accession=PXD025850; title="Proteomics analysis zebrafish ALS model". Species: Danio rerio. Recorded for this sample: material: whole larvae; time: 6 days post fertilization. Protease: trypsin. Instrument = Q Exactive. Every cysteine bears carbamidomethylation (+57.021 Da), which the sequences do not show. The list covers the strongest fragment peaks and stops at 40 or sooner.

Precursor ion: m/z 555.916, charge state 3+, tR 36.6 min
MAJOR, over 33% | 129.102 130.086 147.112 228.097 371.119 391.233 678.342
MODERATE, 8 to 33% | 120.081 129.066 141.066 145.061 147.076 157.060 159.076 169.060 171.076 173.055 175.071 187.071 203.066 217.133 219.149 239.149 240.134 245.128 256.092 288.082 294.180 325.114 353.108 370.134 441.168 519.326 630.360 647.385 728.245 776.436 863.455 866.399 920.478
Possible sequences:
  QGSDADGDGSEQKPFK (prob. 99%)
Mods: none
Bond coverage: 7 of 15
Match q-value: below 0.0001
From protein: Asparagine--tRNA ligase, cytoplasmic (nars1, A0A8N7TDX3)
Taxon: Danio rerio
Peak identities: 147.112 [y1]; 294.180 [y2]; 391.233 [y3]; 519.326 [y4]; 647.385 [y5]; 863.455 [y7]; 920.478 [y8]; 129.102 [y1-H2O]; 130.086 [y1-NH3]; 630.360 [y5-NH3]; 169.060 [b2-NH3]; 256.092 [b3-NH3]; 370.134 [b4-H2O]; 371.119 [b4-NH3]; 441.168 [b5-H2O]; 728.245 [b8-H2O]; 145.061 [int GS]; 159.076 [int DA-CO]; 173.055 [int DG]; 175.071 [int SD-CO]; 187.071 [int DA]; 203.066 [int SD]; 217.133 [int PF-CO]; 245.128 [int PF]; 288.082 [int DGD]; 120.081 [immonium F]